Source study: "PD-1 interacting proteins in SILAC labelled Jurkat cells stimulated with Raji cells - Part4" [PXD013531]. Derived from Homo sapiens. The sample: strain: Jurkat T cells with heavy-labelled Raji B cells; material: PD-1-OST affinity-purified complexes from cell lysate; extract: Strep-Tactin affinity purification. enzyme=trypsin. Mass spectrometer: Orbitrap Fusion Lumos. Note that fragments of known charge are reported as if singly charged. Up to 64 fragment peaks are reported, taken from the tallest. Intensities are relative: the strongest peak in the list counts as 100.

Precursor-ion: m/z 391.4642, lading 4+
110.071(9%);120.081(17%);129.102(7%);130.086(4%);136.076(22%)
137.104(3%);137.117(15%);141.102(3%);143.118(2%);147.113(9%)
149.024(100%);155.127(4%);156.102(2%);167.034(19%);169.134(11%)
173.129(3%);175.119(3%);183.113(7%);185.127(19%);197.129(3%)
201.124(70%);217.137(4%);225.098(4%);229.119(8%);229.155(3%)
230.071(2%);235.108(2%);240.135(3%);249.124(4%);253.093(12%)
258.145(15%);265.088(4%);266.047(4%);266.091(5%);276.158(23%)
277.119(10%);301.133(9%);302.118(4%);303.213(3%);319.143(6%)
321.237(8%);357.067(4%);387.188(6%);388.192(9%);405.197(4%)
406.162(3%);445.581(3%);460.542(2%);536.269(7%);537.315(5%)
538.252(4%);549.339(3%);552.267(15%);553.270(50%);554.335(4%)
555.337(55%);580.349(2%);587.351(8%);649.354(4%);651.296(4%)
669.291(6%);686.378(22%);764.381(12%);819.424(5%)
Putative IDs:
1) LDHK[Label:13C(6)15N(2)]FDLMYAK[Label:13C(6)15N(2)]R[Label:13C(6)15N(4)], 99%
Mods: a heavy SILAC label on K4, a heavy SILAC label on K11 and a heavy SILAC label on R12
Molecular formula: C52[13C]18H109N11[15N]8O18S
Matched intensity: 37%
Fragment ions: Imm-H at 110.07; Imm-F at 120.08; Imm-Y at 136.08; y1+ at 185.13; a2+ at 201.12; b2+ at 229.12; y2+ at 321.24; y10+++ at 445.58; int DHK[Label:13C(6)15N(2)]F at 536.27; y4+ at 555.34; b5+ at 649.35; y5+ at 686.38; b6+ at 764.38